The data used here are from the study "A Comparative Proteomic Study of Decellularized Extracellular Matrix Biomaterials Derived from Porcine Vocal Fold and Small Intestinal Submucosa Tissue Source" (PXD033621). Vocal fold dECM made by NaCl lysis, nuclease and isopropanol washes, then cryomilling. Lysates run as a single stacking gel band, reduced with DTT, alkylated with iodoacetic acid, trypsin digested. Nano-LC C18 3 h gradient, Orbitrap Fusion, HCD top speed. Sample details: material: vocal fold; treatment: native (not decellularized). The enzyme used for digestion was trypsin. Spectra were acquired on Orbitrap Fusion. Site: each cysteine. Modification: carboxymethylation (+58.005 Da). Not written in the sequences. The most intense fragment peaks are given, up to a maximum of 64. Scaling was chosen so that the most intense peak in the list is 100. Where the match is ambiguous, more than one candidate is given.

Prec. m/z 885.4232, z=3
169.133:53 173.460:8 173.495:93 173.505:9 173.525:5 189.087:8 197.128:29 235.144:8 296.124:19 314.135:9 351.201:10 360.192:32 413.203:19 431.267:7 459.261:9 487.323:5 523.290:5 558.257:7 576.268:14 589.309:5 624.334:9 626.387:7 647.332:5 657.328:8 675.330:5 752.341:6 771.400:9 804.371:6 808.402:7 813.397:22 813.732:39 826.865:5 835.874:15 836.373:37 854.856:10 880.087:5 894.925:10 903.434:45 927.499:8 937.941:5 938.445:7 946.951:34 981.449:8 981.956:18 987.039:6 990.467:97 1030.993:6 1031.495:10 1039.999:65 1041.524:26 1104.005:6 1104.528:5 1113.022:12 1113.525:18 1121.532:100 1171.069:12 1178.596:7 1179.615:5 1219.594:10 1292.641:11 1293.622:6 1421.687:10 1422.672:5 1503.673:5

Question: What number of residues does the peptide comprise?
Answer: Its length is 24 residues.

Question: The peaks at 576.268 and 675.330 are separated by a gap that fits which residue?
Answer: That is a gap of 99.062, so it matches valine (V) (residue mass 99.068).

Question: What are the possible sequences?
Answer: DTPVYVSSPTWENHNGVFTTAGFK
Reliability: 0.99

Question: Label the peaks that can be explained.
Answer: 1121.532: y20++ | 990.467: y18++ | 1039.999: y19++ | 169.133: internal-PV-CO | 903.434: y16++ | 813.732: y22+++ isotope | 946.951: y17++ | 360.192: internal-PVY | 197.128: internal-PV | 1041.524: y10 | 813.397: y22+++ | 413.203: b4 | 296.124: b3-H2O | 1113.525: y20-NH3++ isotope | 981.956: y18-NH3++ | 576.268: b5 | 1113.022: y20-NH3++ | 1171.069: y21++ | 1292.641: y12 | 1219.594: y22++ | 1421.687: y13 | 1031.495: y19-NH3++ | 351.201: y3 | 894.925: y16-NH3++ | 459.261: internal-PVYV | 314.135: b3 | 771.400: y7 | 624.334: y6 | 927.499: y9 | 189.087: a2 | 981.449: y18-H2O++ | 657.328: b6-H2O | 1178.596: y11 | 938.445: y17-NH3++ | 558.257: b5-H2O | 1030.993: y19-H2O++ | 523.290: y5 | 937.941: y17-H2O++ | 675.330: b6